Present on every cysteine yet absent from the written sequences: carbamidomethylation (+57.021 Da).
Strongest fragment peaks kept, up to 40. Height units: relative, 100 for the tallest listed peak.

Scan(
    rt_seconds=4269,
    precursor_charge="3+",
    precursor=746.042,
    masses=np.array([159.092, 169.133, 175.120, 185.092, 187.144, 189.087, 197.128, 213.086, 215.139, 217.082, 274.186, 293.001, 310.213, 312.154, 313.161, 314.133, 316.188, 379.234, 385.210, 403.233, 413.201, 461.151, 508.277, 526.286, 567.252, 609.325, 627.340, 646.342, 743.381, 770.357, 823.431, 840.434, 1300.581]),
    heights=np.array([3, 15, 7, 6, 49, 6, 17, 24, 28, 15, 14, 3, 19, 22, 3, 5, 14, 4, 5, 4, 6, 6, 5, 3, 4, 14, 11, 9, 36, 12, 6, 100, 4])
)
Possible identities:
* TLTPDVPVLSEEDPPGWEVR 99%
Mods: none; Formula: C100H154N24O34; Theoretical neutral mass: 2235.1059 Da; Matched intensity: 89%; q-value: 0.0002; Protein's organism: Escherichia coli; Stretches of unproven order: T1-L2, P4-V6, P7-L9, S10-D13, G16-W17
Interpreted peaks: y7 840.43 | a2 187.14 | y6 743.38 | b2 215.14 | internal PD 213.09 | internal PDV 312.15 | internal PVL 310.21 | b2-H2O 197.13 | internal SE 217.08 | b6-H2O 609.33 | y2 274.19 | b3 316.19 | b6 627.34 | y5 646.34 | y1 175.12 | internal SE-CO 189.09 | internal PD-CO 185.09 | internal TPDV 413.20 | internal SEED 461.15 | internal PDVPV 508.28 | internal TPD 314.13 | y11 1300.58 | y3 403.23 | internal PVLSE 526.29 | immonium W 159.09

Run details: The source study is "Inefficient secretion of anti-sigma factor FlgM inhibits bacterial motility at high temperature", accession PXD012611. Biological source: Escherichia coli. The sample: run type: fraction series; material: cells; pool: peptides of all growth temperatures (37°C and 42°C); extract: high pH reversed-phase peptide fraction. The sample was digested using trypsin. Source instrument: Q Exactive.